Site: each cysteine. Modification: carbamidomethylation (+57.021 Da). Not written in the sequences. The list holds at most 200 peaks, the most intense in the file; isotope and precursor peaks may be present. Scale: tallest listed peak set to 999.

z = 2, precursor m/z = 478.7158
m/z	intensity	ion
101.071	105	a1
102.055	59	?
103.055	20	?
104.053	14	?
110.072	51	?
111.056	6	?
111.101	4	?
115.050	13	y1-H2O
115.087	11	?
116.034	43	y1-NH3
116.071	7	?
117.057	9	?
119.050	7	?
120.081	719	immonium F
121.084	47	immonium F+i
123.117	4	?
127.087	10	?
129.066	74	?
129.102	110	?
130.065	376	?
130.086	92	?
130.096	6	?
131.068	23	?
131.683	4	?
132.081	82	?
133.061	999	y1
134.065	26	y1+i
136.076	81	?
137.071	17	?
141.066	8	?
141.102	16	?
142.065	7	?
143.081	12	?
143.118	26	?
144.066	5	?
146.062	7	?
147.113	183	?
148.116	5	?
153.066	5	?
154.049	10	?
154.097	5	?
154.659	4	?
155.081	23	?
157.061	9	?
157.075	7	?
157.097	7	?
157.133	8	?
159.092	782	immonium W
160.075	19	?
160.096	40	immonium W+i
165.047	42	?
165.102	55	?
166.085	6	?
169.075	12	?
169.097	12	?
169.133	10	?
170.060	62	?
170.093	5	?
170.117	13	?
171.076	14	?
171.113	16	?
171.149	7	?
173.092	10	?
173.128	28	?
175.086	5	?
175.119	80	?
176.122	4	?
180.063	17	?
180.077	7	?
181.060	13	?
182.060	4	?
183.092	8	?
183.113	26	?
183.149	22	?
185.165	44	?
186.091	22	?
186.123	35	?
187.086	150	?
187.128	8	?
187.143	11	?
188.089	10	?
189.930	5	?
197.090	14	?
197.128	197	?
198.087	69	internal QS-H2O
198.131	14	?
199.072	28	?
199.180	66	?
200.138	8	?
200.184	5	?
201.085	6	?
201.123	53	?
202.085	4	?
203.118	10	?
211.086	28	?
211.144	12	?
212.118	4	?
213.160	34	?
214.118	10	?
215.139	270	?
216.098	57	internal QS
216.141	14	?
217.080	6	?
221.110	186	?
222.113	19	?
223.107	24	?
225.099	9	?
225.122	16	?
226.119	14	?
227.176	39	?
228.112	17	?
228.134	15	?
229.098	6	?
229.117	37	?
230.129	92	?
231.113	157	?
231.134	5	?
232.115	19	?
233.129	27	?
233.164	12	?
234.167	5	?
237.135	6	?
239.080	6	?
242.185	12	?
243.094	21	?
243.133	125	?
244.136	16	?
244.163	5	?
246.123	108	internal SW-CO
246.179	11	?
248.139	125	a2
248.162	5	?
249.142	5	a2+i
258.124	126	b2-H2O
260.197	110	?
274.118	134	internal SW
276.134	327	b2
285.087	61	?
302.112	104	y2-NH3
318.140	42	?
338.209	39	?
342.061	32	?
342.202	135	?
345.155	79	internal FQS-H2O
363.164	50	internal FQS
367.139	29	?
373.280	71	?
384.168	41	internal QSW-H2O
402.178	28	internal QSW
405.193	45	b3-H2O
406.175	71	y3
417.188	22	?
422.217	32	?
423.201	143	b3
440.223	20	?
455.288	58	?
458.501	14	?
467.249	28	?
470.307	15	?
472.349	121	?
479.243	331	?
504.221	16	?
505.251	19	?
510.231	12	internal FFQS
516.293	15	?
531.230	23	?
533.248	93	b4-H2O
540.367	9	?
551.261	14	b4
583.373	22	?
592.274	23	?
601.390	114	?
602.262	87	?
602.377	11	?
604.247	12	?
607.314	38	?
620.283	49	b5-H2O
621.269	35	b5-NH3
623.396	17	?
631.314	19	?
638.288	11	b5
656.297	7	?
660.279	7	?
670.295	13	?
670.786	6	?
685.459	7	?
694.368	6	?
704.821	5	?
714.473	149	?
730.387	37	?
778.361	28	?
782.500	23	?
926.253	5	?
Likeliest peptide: QFFQSWN (85%)
Modified residues: none | Molecular formula: C46H57N11O12 | Monoisotopic mass: 955.4188 Da | Explained intensity: 44% | Backbone bonds with an ion: 5 of 6 | Protein's organism: Danio rerio | Order taken from the database: Q1-F2

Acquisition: Sample species: Danio rerio. Sample conditions: material: larval heads. enzyme=trypsin. The data come from Q Exactive. Fragment peaks have been charge-reduced to 1+ wherever their charge could be determined.